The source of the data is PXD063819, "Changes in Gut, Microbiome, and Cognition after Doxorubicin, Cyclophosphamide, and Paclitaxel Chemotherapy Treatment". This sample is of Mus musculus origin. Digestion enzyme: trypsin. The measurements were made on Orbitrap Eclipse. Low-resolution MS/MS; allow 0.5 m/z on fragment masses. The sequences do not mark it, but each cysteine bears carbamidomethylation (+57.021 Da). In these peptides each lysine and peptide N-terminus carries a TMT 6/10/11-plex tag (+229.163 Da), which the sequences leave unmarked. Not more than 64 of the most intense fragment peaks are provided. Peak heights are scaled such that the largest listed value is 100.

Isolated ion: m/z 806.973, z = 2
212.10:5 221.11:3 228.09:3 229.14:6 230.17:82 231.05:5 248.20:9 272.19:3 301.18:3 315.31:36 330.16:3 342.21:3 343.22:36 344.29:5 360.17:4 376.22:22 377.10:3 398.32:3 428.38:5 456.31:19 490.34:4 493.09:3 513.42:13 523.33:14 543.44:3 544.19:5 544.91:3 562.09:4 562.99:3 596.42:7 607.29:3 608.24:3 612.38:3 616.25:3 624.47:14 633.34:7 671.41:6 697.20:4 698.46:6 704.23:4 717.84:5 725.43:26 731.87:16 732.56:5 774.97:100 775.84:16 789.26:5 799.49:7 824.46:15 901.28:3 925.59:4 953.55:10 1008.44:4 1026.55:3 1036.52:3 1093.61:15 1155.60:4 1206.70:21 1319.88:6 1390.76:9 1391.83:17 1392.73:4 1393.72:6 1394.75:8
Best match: ILGM[Oxidation]EVTTFK (confident, 99%)
Mods: oxidation on M4; Elemental formula: C68[13C]8H127N13[15N]2O20S; Calculated monoisotopic mass: 1611.9312 Da; Explained intensity: 32%; Bond coverage: 9 of 9; Protein's organism: Mus musculus; Measured neutral mass: 1611.931 Da
Peaks accounted for:
mz,ion
376.22,y1
523.33,y2
624.47,y3
725.43,y4
824.46,y5
953.55,y6
343.22,b1
456.31,b2
513.42,b3
607.29,y3-NH3
315.31,a1
428.38,a2
377.10,y1 iso1